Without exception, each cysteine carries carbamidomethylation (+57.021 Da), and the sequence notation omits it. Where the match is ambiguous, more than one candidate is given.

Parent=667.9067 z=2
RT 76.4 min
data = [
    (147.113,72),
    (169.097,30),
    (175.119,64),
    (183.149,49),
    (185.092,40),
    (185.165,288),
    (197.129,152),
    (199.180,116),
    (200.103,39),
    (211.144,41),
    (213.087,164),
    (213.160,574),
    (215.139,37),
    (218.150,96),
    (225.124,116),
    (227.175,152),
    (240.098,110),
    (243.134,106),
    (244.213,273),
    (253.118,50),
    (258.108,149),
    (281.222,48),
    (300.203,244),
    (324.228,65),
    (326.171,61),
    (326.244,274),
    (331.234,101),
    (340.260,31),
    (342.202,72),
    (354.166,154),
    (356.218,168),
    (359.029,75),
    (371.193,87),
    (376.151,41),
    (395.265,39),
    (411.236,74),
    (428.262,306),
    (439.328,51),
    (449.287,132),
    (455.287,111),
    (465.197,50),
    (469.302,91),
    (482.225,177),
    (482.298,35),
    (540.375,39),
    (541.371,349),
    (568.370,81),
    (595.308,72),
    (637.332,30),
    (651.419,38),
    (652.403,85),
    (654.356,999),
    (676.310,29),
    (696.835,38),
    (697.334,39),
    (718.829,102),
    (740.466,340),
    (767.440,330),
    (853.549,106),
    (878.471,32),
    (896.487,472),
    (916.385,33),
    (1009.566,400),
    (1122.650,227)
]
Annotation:
175.12 y1 +R
428.26 y4 +PGV
654.36 y6 +PE
767.44 y7 +I
896.49 y8 +E
1009.57 y9 +L
1122.65 y10 +L
213.16 b2 +VL
326.24 b3 +L
439.33 b4 +L
568.37 b5 +E
411.24 y4-NH3
637.33 y6-NH3
878.47 y8-H2O
185.17 a2
540.38 a5
183.15 internal IP-CO
199.18 internal LL-CO
211.14 internal IP
215.14 internal LE-CO
225.12 internal LE-H2O
227.18 internal LL
243.13 internal LE
340.26 internal LLL
356.22 internal LLE
469.30 internal LLLE
Suggested sequence: VLLLEIPEPGVR
Estimated probability: 99%
Modifications: none; Molecular formula: C62H107N15O17; Order taken from the database: V1-L2, P7-E8, P9-V11

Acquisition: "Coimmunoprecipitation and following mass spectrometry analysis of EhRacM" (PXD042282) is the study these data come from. The sample was sourced from Entamoeba histolytica HM-1:IMSS. Recorded for this sample: strain: HM-1:IMSS; material: trophozoites; genotype: HA-EhRacM overexpression; treatment: DSP crosslinking; medium: BIS medium; extract: anti-HA co-immunoprecipitation eluate. The proteins underwent trypsin digestion. Run on Orbitrap Fusion Lumos.